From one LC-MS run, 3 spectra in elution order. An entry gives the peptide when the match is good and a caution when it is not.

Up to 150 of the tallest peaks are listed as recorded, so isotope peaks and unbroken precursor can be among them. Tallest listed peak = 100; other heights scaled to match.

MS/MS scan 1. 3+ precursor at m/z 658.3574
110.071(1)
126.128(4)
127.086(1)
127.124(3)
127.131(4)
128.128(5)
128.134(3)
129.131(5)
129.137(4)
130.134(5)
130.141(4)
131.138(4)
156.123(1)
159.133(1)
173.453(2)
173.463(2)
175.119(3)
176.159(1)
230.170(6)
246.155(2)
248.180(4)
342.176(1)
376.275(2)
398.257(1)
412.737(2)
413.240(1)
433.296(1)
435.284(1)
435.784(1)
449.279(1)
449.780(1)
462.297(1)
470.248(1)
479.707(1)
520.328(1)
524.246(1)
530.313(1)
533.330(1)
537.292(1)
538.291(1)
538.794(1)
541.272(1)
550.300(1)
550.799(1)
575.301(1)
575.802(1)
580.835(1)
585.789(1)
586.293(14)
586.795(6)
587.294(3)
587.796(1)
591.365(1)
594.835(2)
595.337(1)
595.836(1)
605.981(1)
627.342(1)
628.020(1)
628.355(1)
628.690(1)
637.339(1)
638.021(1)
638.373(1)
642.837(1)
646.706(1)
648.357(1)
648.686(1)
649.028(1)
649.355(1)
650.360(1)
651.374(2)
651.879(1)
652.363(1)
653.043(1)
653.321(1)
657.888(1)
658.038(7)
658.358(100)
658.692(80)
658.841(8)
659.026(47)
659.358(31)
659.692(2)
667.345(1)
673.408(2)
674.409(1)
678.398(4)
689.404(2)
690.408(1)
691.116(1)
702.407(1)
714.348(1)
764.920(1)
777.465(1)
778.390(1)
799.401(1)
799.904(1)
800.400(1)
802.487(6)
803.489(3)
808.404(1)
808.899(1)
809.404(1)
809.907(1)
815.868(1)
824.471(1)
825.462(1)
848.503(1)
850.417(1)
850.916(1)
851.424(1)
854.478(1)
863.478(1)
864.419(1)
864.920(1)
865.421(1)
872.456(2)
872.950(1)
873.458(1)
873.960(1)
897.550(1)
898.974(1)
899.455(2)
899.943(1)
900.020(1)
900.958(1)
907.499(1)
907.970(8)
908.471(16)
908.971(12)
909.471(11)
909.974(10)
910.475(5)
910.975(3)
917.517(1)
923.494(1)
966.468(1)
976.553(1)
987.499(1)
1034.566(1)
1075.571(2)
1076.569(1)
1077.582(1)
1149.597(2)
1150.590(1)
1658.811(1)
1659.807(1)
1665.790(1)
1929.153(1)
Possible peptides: none found

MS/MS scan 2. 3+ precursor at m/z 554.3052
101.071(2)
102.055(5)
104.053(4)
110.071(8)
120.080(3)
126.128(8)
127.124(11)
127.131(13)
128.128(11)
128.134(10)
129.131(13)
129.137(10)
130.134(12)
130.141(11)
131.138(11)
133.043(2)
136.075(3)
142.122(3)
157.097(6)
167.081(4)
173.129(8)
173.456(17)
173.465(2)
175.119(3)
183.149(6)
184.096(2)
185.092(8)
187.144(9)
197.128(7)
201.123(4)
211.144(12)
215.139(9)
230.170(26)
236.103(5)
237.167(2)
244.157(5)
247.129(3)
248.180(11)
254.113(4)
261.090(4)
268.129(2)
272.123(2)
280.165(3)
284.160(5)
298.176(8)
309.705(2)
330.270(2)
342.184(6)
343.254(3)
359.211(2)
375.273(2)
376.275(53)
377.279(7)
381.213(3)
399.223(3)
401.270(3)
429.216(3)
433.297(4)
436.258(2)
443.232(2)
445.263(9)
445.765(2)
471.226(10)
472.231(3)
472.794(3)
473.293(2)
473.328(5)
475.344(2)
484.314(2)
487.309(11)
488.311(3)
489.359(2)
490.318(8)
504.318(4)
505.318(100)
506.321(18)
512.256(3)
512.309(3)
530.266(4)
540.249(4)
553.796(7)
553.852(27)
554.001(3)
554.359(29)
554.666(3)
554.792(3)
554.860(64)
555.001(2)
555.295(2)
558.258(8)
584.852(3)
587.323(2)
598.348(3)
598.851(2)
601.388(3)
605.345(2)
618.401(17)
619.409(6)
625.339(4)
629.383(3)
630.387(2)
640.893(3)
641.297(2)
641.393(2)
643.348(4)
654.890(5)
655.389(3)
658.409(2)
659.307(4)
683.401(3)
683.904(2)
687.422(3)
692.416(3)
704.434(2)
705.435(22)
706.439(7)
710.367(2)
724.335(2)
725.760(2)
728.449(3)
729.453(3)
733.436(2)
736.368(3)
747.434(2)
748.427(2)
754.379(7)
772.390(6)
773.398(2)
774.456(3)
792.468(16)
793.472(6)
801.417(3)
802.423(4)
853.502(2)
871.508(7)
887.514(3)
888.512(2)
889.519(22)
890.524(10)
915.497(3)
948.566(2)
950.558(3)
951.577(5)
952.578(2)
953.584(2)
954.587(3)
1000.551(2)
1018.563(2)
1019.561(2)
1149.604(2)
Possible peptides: {"ITSPLMEPSSIEK(tmt)": "secure, 99%"}
Ion assignments: y1 376.275; y2 505.318; y3 618.401; y3^2 309.705; y4 705.435; y5 792.468; y6 889.519; y6^2 445.263; y7 1018.563; y8 1149.604; b2 215.139; b4 399.223; b5 512.309; b6 643.348; b7 772.390; y2-18 487.309; y2-18^2 244.157; y4-18 687.422; y5-18 774.456; y6-18 871.508; y6-18^2 436.258; y7-18 1000.551; b2-18 197.128; b3-18 284.160; b4-18 381.213; b6-18 625.339; b7-18 754.379; a2 187.144; a5 484.314; int SP-28 157.097; int SP-18 167.081; int SI-28 173.129; int PL-28 183.149; int SP 185.092; int SI 201.123; int PL 211.144; int PSS-18 254.113; int ME 261.090; int PSS 272.123; int SPL-18 280.165; int SPL 298.176; int PLM 342.184; int SPLM 429.216; int PLME 471.226; immonium E 102.055; immonium M 104.053; intact tag 230.170; reporter ion 126.128; reporter ion 127.124; reporter ion 127.131; reporter ion 128.128; reporter ion 128.134; reporter ion 129.131; reporter ion 129.137; reporter ion 130.134; reporter ion 130.141; reporter ion 131.138; y1 iso1 377.279; y6^2 iso1 445.765; int PLME iso1 472.231; y2-18 iso1 488.311; y2 iso1 506.321; y3 iso1 619.409; y4 iso1 706.439; b7 iso1 773.398; y5 iso1 793.472; y6 iso1 890.524; y7 iso1 1019.561

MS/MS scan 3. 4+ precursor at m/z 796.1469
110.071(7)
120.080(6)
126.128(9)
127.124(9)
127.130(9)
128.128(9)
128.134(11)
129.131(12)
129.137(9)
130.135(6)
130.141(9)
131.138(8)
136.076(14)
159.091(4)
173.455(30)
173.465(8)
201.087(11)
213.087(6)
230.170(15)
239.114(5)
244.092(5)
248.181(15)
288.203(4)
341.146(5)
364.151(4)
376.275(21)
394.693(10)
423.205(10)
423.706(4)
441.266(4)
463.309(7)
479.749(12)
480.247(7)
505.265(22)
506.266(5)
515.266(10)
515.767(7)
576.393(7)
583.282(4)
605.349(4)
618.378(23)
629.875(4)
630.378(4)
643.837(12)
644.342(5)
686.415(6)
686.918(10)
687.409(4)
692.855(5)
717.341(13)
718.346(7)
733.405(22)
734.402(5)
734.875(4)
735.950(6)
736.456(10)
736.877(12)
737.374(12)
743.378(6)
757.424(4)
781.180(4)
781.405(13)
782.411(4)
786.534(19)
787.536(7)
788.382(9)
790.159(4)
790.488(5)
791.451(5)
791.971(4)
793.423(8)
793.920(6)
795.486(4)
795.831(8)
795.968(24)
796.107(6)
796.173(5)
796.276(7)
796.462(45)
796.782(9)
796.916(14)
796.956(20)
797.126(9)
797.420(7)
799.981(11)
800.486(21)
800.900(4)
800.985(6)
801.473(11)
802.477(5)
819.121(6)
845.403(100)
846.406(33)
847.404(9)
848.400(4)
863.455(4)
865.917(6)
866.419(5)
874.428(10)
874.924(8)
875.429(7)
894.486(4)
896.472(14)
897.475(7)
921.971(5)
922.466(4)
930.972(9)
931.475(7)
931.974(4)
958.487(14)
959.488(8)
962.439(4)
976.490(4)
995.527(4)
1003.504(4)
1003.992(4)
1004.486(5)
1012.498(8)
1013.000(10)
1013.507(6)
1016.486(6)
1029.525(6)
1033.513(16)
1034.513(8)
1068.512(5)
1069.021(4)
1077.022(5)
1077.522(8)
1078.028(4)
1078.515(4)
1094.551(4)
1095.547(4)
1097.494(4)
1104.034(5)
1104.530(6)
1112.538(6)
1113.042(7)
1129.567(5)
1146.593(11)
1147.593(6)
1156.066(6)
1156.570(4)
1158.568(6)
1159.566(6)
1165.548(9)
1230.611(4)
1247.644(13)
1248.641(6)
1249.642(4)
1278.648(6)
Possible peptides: {"(tmt)-M(ox)GAPDAGLAEYLFDTHTLGNEN(deam)K(tmt)QN": "secure, 98%"}
Ion assignments: y3 618.378; y4 733.405; y6 976.490; y7 1033.513; y8 1146.593; y9 1247.644; y10^2 692.855; y11^2 743.378; y12^2 800.900; y13^2 874.428; y13^3 583.282; y14^2 930.972; y15^2 1012.498; y16^2 1077.022; y17^2 1112.538; b3 505.265; b5 717.341; b6 788.382; b7 845.403; b8 958.487; b9 1029.525; b10 1158.568; y2-17 244.092; y6-18^2 479.749; y7-17 1016.486; y8-17 1129.567; y9-17 1230.611; y13-17^2 865.917; y14-18^2 921.971; y15-18^2 1003.504; y15-17^2 1003.992; y16-17^2 1068.512; y17-17^2 1104.034; b3-64 441.266; b7-64 781.405; b8-64 894.486; int AE 201.087; int PD 213.087; int TH 239.114; int GAPD 341.146; int AEY 364.151; immonium H 110.071; immonium F 120.080; immonium Y 136.076; intact tag 230.170; reporter ion 126.128; reporter ion 127.124; reporter ion 127.130; reporter ion 128.128; reporter ion 128.134; reporter ion 129.131; reporter ion 129.137; reporter ion 130.135; reporter ion 130.141; reporter ion 131.138; y6-18^2 iso1 480.247; b3 iso1 506.266; b5 iso1 718.346; y4 iso1 734.402; b7-64 iso1 782.411; b7 iso1 846.406; b7 iso2 847.404; y13-17^2 iso1 866.419; y13^2 iso1 874.924; y13^2 iso2 875.429; y14-18^2 iso1 922.466; y14^2 iso1 931.475; y14^2 iso2 931.974; b8 iso1 959.488; y15-17^2 iso1 1004.486; y15^2 iso1 1013.000; y15^2 iso2 1013.507; y7 iso1 1034.513; y16-17^2 iso1 1069.021; y16^2 iso1 1077.522; y16^2 iso2 1078.028; y17-17^2 iso1 1104.530; y17^2 iso1 1113.042; y8 iso1 1147.593; b10 iso1 1159.566; y9 iso1 1248.641; y9 iso2 1249.642

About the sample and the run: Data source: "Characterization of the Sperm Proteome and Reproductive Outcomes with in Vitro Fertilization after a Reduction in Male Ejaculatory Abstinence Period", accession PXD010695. This one is from Homo sapiens. Recorded for this sample: material: sperm from semen; clinical group: normal. The digesting enzyme was trypsin. The mass spectrometer used was Orbitrap Fusion, with HCD as the fragmentation method.